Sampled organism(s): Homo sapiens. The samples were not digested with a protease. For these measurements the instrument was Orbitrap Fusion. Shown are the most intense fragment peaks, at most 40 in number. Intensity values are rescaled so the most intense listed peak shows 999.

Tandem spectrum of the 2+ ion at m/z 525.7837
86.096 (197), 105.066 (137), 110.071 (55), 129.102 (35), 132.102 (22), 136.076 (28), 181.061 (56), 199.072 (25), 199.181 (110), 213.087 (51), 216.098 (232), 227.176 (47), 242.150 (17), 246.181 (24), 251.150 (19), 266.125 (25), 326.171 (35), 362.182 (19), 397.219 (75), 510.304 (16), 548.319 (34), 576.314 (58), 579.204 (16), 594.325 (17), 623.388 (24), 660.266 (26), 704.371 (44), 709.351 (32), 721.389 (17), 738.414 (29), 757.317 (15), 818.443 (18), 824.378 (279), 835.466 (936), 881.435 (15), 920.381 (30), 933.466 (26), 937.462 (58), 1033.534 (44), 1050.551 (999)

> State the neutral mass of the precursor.
The neutral mass is 1049.553 Da, from (m/z − 1.00728) × 2.

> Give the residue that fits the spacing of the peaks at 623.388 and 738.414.
Gap 115.026: aspartate (D), residue mass 115.027.

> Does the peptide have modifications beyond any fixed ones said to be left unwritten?
No modifications to list.

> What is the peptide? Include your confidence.
SQPDLLHQL
Confidence in the match: 0.99

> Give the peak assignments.
immonium L/I at 86.096; immonium H at 110.071; y(1) at 132.102; b(2)-NH3 at 199.072; LL-CO internal at 199.181; PD internal at 213.087; b(2) at 216.098; LL internal at 227.176; y(2)-H2O at 242.150; LH internal at 251.150; HQ internal at 266.125; PDL internal at 326.171; y(3) at 397.219; y(4) at 510.304; PDLLH internal at 576.314; y(5) at 623.388; PDLLHQ internal at 704.371; y(6)-NH3 at 721.389; y(6) at 738.414; y(7)-NH3 at 818.443; y(7) at 835.466; precursor at 1050.551

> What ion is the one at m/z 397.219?
The peak at m/z 397.219 comes from y(3), that is, the last 3 residues (HQL), charge 1+.

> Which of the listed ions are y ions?
y1, y3, y4, y5, y6 and y7.